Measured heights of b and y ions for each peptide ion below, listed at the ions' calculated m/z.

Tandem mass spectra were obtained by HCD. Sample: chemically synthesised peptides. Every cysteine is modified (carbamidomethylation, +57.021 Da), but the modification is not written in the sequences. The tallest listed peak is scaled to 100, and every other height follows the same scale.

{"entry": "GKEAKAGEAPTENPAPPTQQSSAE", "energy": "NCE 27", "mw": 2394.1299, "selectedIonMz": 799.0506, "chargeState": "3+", "ms2": [[148.060,26,"y1"],[186.124,5,"b2"],[219.098,29,"y2"],[306.130,11,"y3"],[386.203,6,"b4"],[393.162,6,"y4"],[421.722,7,"b9++"],[514.298,4,"b5"],[521.220,7,"y5"],[585.293,10,"b12++"],[642.315,33,"b13++"],[690.841,11,"b14++"],[726.360,100,"b15++"],[771.400,7,"b8"],[774.886,8,"b16++"],[842.437,11,"b9"],[847.379,7,"y8"],[873.936,11,"b18++"],[937.966,24,"b19++"],[944.432,73,"y9"],[1001.995,19,"b20++"],[1045.511,17,"b21++"],[1089.027,13,"b22++"],[1112.522,7,"y11"],[1124.546,10,"b23++"],[1283.623,7,"b13"],[1451.713,10,"b15"]]}

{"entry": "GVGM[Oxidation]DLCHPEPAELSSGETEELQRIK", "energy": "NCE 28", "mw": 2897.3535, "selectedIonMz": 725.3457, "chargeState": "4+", "ms2": [[147.113,18,"y1"],[157.097,47,"b2"],[214.119,21,"b3"],[260.197,5,"y2"],[361.154,6,"b4"],[416.298,14,"y3"],[508.790,8,"y8++"],[544.357,9,"y4"],[596.311,23,"y16+++"],[601.822,8,"y10++"],[645.338,19,"y11++"],[657.441,8,"y5"],[671.676,8,"y18+++"],[688.854,42,"y12++"],[745.396,29,"y13++"],[770.706,11,"y20+++"],[786.483,17,"y6"],[808.401,10,"y21+++"],[809.918,14,"y14++"],[846.743,32,"y22+++"],[893.963,53,"y16++"],[895.755,9,"y23+++"],[914.762,100,"y24+++"],[958.484,7,"y17++"],[1007.010,39,"y18++"],[1016.573,20,"y8"],[1202.638,17,"y10"],[1289.670,11,"y11"],[1376.702,17,"y12"]]}

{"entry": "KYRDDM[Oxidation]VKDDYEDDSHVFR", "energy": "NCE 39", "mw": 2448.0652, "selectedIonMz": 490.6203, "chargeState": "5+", "ms2": [[175.119,52,"y1"],[279.661,40,"y4++"],[282.150,1,"b4++"],[322.187,63,"y2"],[323.177,36,"y5++"],[339.664,5,"b5++"],[380.690,9,"y6++"],[413.182,2,"b6++"],[421.256,100,"y3"],[438.204,15,"y7++"],[462.716,2,"b7++"],[502.725,6,"y8++"],[526.763,1,"b8++"],[558.315,25,"y4"],[563.294,3,"b4"],[584.277,5,"b9++"],[641.770,4,"y10++"],[645.347,20,"y5"],[678.321,10,"b5"],[699.284,3,"y11++"],[760.374,11,"y6"],[763.331,2,"y12++"],[875.401,15,"y7"],[924.424,2,"b7"],[1004.443,7,"y8"],[1167.506,1,"y9"]]}

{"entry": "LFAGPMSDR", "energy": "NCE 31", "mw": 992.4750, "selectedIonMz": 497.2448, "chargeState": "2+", "ms2": [[175.119,12,"y1"],[261.160,27,"b2"],[303.139,8,"y5++"],[331.650,2,"y6++"],[332.197,2,"b3"],[377.178,2,"y3"],[389.218,2,"b4"],[508.218,3,"y4"],[605.271,22,"y5"],[662.293,34,"y6"],[733.330,100,"y7"],[880.398,21,"y8"]]}

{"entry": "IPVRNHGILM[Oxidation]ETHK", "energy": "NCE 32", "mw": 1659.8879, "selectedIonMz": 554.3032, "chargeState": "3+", "ms2": [[147.113,18,"y1"],[211.144,3,"b2"],[284.172,9,"y2"],[359.211,7,"b6++"],[385.219,8,"y3"],[387.722,56,"b7++"],[444.264,26,"b8++"],[472.747,5,"y8++"],[500.806,6,"b9++"],[514.262,5,"y4"],[541.277,2,"y9++"],[574.324,4,"b10++"],[580.357,3,"b5"],[598.298,1,"y10++"],[638.845,5,"b11++"],[661.297,8,"y5"],[676.349,4,"y11++"],[689.369,5,"b12++"],[717.415,8,"b6"],[725.883,14,"y12++"],[757.898,4,"b13++"],[774.409,100,"y13++"],[887.521,9,"b8"],[944.487,7,"y8"],[1000.605,2,"b9"]]}

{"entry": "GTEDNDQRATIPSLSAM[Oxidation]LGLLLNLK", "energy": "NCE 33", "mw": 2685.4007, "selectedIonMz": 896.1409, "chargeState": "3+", "ms2": [[147.113,14,"y1"],[260.197,8,"y2"],[374.240,26,"y3"],[487.324,17,"y4"],[544.734,8,"b10++"],[600.408,18,"y5"],[713.492,10,"y6"],[743.439,24,"y14++"],[770.513,60,"y7"],[883.598,28,"y8"],[916.375,10,"b8"],[1030.633,22,"y9"],[1088.460,29,"b10"],[1101.670,18,"y10"],[1188.702,32,"y11"],[1201.544,100,"b11"],[1485.871,33,"y14"]]}

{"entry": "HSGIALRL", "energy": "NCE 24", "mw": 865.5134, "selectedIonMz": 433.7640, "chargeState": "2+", "ms2": [[132.102,2,"y1"],[225.098,63,"b2"],[282.120,3,"b3"],[288.203,1,"y2"],[368.217,21,"b7++"],[395.204,9,"b4"],[401.287,2,"y3"],[466.241,4,"b5"],[472.324,15,"y4"],[579.325,2,"b6"],[585.408,6,"y5"],[642.430,83,"y6"],[729.462,100,"y7"]]}

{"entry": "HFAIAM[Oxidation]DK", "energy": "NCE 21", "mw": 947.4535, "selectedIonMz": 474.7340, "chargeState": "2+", "ms2": [[147.113,8,"y1"],[262.140,7,"y2"],[285.135,81,"b2"],[356.172,8,"b3"],[406.205,2,"y7++"],[409.175,3,"y3"],[469.256,8,"b4"],[480.212,12,"y4"],[540.293,4,"b5"],[593.296,14,"y5"],[664.333,100,"y6"],[687.328,4,"b6"],[802.355,9,"b7"],[811.402,61,"y7"]]}

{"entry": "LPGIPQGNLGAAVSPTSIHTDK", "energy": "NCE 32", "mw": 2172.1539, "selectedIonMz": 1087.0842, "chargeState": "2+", "ms2": [[147.113,3,"y1"],[211.144,14,"b2"],[262.140,2,"y2"],[268.166,100,"b3"],[363.187,16,"y3"],[381.250,33,"b4"],[500.246,43,"y4"],[606.361,5,"b6"],[613.330,8,"y5"],[663.382,2,"b7"],[700.362,10,"y6"],[777.425,8,"b8"],[784.407,2,"y16++"],[801.410,3,"y7"],[848.437,2,"y17++"],[890.509,5,"b9"],[896.963,71,"y18++"],[898.463,37,"y8"],[947.531,2,"b10"],[953.505,4,"y19++"],[956.518,3,"b20++"],[985.495,45,"y9"],[1014.031,3,"b21++"],[1018.568,3,"b11"],[1030.542,11,"y21++"],[1084.563,17,"y10"],[1089.605,3,"b12"],[1155.600,20,"y11"],[1188.674,5,"b13"],[1226.638,10,"y12"],[1275.706,6,"b14"],[1283.659,35,"y13"],[1396.743,10,"y14"],[1510.786,5,"y15"],[1567.807,16,"y16"],[1673.922,2,"b18"],[1792.919,39,"y18"],[1963.024,3,"y20"]]}